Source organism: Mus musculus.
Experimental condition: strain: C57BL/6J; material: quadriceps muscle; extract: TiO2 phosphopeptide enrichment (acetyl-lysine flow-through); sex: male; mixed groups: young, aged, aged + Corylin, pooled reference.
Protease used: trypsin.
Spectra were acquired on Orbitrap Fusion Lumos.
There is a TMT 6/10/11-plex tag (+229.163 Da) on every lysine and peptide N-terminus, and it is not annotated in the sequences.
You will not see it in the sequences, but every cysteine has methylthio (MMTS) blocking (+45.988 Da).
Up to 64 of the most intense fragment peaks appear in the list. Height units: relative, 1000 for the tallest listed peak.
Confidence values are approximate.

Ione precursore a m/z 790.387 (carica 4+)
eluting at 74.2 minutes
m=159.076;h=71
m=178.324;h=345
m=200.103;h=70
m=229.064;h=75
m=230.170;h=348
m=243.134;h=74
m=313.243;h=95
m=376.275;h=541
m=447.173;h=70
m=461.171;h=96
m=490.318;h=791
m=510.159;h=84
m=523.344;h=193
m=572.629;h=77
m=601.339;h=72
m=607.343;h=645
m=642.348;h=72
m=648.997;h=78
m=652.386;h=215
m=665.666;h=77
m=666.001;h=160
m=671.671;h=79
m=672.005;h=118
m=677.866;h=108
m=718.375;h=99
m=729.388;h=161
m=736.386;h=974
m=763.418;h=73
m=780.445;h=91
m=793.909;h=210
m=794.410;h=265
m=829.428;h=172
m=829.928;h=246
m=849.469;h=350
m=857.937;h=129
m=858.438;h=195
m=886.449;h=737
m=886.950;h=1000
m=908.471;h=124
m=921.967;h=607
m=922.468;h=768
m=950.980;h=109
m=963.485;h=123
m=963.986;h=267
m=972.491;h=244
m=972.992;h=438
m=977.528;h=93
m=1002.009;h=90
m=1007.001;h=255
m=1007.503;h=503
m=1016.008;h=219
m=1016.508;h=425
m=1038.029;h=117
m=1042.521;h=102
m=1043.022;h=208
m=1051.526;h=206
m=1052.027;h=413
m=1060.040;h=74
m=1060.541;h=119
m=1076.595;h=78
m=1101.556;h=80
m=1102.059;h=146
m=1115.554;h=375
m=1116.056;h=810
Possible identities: {"ELEEISERLEEAGGATS(+79.97)AQVEMNK": "70%", "ELEEISERLEEAGGAT(+79.97)SAQVEMNK": "25%"}
Annotated peaks, assuming the first:
m=159.076;h=71 "?"
m=178.324;h=345 "?"
m=200.103;h=70 "?"
m=229.064;h=75 "?"
m=230.170;h=348 "intact tag"
m=243.134;h=74 "?"
m=313.243;h=95 "?"
m=376.275;h=541 "y1"
m=447.173;h=70 "?"
m=461.171;h=96 "?"
m=490.318;h=791 "y2"
m=510.159;h=84 "?"
m=523.344;h=193 "?"
m=572.629;h=77 "?"
m=601.339;h=72 "b3"
m=607.343;h=645 "?"
m=642.348;h=72 "?"
m=648.997;h=78 "?"
m=652.386;h=215 "?"
m=665.666;h=77 "?"
m=666.001;h=160 "?"
m=671.671;h=79 "?"
m=672.005;h=118 "?"
m=677.866;h=108 "?"
m=718.375;h=99 "?"
m=729.388;h=161 "b10++"
m=736.386;h=974 "?"
m=763.418;h=73 "?"
m=780.445;h=91 "?"
m=793.909;h=210 "b11++"
m=794.410;h=265 "b11++ isotope"
m=829.428;h=172 "b12++"
m=829.928;h=246 "b12++ isotope"
m=849.469;h=350 "y5"
m=857.937;h=129 "b13++"
m=858.438;h=195 "b13++ isotope"
m=886.449;h=737 "b14++"
m=886.950;h=1000 "b14++ isotope"
m=908.471;h=124 "?"
m=921.967;h=607 "b15++"
m=922.468;h=768 "b15++ isotope"
m=950.980;h=109 "?"
m=963.485;h=123 "b16-H2O++"
m=963.986;h=267 "b16-NH3++"
m=972.491;h=244 "b16++"
m=972.992;h=438 "b16++ isotope"
m=977.528;h=93 "y6"
m=1002.009;h=90 "?"
m=1007.001;h=255 "b17-H3PO4++"
m=1007.503;h=503 "b17-H3PO4++ isotope"
m=1016.008;h=219 "?"
m=1016.508;h=425 "?"
m=1038.029;h=117 "?"
m=1042.521;h=102 "b18-H3PO4++"
m=1043.022;h=208 "b18-H3PO4++ isotope"
m=1051.526;h=206 "?"
m=1052.027;h=413 "?"
m=1060.040;h=74 "?"
m=1060.541;h=119 "?"
m=1076.595;h=78 "?"
m=1101.556;h=80 "?"
m=1102.059;h=146 "?"
m=1115.554;h=375 "?"
m=1116.056;h=810 "?"